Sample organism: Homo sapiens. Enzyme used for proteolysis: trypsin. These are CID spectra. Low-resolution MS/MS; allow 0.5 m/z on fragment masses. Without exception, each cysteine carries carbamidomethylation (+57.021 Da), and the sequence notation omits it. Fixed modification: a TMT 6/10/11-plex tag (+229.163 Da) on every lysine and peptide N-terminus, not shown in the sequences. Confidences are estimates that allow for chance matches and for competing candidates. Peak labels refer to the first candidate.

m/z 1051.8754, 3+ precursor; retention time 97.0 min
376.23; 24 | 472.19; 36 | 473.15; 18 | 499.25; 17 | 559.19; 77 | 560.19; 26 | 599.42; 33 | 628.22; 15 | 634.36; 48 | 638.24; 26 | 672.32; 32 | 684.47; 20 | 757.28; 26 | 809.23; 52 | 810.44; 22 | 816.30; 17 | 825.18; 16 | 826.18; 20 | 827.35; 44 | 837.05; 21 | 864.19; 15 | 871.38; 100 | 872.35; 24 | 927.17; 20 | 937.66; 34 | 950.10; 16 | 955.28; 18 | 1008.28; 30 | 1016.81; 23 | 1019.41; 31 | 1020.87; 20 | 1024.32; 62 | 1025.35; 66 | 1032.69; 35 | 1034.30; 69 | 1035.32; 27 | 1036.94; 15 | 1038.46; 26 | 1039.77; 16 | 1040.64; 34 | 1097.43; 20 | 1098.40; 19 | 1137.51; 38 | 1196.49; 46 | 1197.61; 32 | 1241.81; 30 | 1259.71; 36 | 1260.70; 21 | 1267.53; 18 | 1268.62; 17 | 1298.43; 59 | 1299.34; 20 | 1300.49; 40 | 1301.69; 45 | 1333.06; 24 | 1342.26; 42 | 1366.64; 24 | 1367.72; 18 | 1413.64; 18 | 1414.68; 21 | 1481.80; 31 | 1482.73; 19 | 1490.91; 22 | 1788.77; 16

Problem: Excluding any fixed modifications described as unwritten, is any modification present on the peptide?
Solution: No, none.

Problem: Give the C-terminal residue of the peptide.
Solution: Arginine [R].

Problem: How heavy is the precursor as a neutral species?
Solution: Computed: 3152.604 Da. Method: (m/z − 1.00728) × 3.

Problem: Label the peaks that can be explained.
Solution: 472.19 -> y4, 559.19 -> y5, 672.32 -> y6, 809.23 -> y7, 937.66 -> y8, 1024.32 -> y9, 1137.51 -> y10, 1300.49 -> y11, 1413.64 -> y12, 837.05 -> y14 2+, 499.25 -> b3, 628.22 -> b4, 757.28 -> b5, 871.38 -> b6, 1097.43 -> b8, 1196.49 -> b9, 1267.53 -> b10, 1366.64 -> b11, 1481.80 -> b12, 1241.81 -> b20 2+, 1298.43 -> b21 2+, 1333.06 -> b22-NH3 2+ or b22-H2O 2+, 560.19 -> y5 13C, 872.35 -> b6 13C, 1197.61 -> b9 13C, 1268.62 -> b10 13C, 1367.72 -> b11 13C, 1482.73 -> b12 13C

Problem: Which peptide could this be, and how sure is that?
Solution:
- GLVEENPEVAVDCVIYLSQHISPAER - 99%

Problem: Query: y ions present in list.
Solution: y4, y5, y6, y7, y8, y9, y10, y11, y12 and y14.

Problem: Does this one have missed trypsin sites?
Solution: There are none.

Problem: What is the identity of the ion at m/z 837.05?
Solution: You are looking at y14 2+ at m/z 837.05, which corresponds to the last 14 residues (CVIYLSQHISPAER), charge 2+.